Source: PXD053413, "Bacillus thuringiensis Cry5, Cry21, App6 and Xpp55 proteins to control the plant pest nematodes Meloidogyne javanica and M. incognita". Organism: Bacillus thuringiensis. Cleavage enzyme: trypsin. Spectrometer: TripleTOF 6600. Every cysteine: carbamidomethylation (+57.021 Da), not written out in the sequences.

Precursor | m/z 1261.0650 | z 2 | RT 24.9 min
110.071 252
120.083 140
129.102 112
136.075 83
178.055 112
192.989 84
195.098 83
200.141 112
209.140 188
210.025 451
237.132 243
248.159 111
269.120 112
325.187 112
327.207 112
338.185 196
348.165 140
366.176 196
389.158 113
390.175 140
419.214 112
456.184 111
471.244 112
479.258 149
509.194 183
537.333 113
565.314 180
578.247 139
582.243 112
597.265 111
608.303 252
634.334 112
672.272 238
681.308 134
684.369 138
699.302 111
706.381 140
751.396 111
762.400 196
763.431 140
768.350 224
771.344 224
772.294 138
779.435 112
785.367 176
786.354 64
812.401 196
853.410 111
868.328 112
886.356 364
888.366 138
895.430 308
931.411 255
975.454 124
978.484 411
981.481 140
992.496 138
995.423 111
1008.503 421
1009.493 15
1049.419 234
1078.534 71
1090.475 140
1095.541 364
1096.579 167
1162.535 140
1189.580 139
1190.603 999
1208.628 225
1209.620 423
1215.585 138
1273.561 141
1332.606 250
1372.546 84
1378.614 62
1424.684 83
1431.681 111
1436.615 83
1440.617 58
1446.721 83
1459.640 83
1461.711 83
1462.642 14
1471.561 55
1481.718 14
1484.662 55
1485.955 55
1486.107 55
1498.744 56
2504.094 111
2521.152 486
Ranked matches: {"HVEIEGFYDVNTWYSFDGNTK": 0.99}
Modifications: none
Elemental formula: C116H157N27O37
Calculated monoisotopic mass: 2520.1234 Da
Matched intensity: 24%
Bond coverage: 12 of 20
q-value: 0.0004
Observed mass: 2520.115 Da
Fragment annotation: 248.16 y2+, 681.31 y6+, 768.35 y7+, 931.41 y8+, 1332.61 y11+, 237.13 b2+, 366.18 b3+, 479.26 b4+, 608.30 b5+, 812.40 b7+, 975.45 b8+, 1090.48 b9+, 129.10 y1-H2O+, 348.17 b3-H2O+, 209.14 a2+, 338.19 a3+, 471.24 internal-VEIE, 110.07 immonium H, 120.08 immonium F, 136.08 immonium Y